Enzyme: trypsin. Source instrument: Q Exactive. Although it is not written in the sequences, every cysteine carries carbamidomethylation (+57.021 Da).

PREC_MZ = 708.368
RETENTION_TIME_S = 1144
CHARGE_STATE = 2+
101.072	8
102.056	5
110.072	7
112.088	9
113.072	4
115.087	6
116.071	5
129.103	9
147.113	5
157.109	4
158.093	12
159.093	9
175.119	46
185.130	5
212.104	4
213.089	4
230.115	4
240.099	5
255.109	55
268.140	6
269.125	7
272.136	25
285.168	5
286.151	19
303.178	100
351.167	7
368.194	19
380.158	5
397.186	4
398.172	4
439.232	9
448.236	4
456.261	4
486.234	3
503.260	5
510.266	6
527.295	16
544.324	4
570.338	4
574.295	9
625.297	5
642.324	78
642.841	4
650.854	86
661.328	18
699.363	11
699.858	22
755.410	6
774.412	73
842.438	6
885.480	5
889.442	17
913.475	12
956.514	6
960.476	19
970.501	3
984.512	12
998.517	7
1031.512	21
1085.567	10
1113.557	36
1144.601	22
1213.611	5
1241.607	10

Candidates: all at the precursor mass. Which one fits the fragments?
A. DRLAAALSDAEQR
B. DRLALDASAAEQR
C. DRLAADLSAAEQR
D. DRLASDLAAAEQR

Best fit: C

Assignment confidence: firm, 99%
Assigned peaks: 101.07 Imm-Q | 102.06 Imm-E | 112.09 Imm-R-17 | 157.11 y1-18 | 158.09 y1-17 | 175.12 y1 | 185.13 int LA | 212.10 int SAA-18 | 230.12 int SAA | 255.11 b2-17 | 272.14 b2 | 285.17 y2-18 | 286.15 y2-17 | 303.18 y2 | 368.19 b3-17 | 439.23 b4-17 | 448.24 b9-18^2 | 456.26 b4 | 486.23 y4-17 | 503.26 y4 | 510.27 b5-17 | 527.30 b5 | 574.30 y5 | 625.30 b6-17 | 642.32 b6 | 650.85 y12^2 | 661.33 y6 | 699.36 prec-18^2 | 699.86 prec-17^2 | 755.41 b7 | 774.41 y7 | 842.44 b8 | 885.48 a9 | 889.44 y8 | 913.48 b9 | 956.51 a10 | 960.48 y9 | 984.51 b10 | 1031.51 y10 | 1085.57 a11 | 1113.56 b11 | 1144.60 y11 | 1241.61 b12